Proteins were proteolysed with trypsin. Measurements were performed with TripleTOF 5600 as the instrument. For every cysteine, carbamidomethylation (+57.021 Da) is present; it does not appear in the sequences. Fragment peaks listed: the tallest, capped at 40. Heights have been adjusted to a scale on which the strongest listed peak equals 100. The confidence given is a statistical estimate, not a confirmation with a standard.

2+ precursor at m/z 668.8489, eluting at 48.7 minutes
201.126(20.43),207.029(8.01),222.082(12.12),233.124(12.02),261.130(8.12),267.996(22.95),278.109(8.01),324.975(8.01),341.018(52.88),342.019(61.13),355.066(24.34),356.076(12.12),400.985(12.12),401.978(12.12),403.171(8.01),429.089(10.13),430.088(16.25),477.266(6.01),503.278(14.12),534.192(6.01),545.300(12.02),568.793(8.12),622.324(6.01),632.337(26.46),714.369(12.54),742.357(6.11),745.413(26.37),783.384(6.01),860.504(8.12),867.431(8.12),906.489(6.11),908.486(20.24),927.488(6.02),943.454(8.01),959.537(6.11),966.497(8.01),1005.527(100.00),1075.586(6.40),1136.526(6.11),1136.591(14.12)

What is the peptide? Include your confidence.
{"TVMPYISTTPAR": "99%"}

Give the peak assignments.
545.300 y5, 632.337 y6, 745.413 y7, 908.486 y8, 1005.527 y9, 503.278 y9(2+), 1136.591 y10, 568.793 y10(2+), 201.126 b2

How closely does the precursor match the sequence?
Expected m/z 668.8501; deviation -1.8 ppm.